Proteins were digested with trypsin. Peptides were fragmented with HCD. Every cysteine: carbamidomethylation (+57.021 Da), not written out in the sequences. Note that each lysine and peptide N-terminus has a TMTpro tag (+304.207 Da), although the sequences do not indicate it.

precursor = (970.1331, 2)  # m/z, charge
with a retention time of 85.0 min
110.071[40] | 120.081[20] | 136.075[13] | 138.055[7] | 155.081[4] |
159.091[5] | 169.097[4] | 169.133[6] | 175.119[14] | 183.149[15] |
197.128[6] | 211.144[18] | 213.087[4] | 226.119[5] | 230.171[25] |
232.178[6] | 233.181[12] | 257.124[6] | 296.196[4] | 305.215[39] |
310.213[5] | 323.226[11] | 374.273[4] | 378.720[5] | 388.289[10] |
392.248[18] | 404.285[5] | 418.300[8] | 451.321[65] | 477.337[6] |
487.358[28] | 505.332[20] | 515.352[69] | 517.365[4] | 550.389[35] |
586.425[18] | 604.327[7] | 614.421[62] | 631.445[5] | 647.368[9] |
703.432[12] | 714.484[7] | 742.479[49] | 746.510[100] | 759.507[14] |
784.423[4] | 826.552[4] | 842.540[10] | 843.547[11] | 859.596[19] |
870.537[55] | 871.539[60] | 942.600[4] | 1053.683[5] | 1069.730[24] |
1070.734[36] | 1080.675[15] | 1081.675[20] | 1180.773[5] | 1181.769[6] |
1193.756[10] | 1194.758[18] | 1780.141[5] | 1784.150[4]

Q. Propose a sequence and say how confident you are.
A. PLVQQPILPVVK, 99%

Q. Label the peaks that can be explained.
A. {"169.133": "internal PV-CO", "183.149": "internal PI-CO", "197.128": "internal PV", "211.144": "internal PI", "226.119": "internal QP", "257.124": "internal QQ", "296.196": "internal PVV", "305.215": "intact tag", "310.213": "internal LPV", "374.273": "a1", "451.321": "y1", "487.358": "a2", "515.352": "b2", "550.389": "y2", "586.425": "a3", "614.421": "b3", "631.445": "y3-H2O", "714.484": "a4", "742.479": "b4", "746.510": "y4", "842.540": "a5", "859.596": "y5", "870.537": "b5", "871.539": "b5 M+1", "1069.730": "y7", "1080.675": "b7", "1081.675": "b7 M+1", "1180.773": "y8-NH3", "1181.769": "y8-NH3 M+1", "1193.756": "b8"}

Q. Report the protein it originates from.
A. RNA-binding protein 26 (RBM26, Q5T8P6), residues 622 to 633.

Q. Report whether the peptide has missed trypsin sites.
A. There are none.

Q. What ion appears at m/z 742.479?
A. You are looking at b4 at m/z 742.479, which corresponds to the first 4 residues (PLVQ), charge 1+.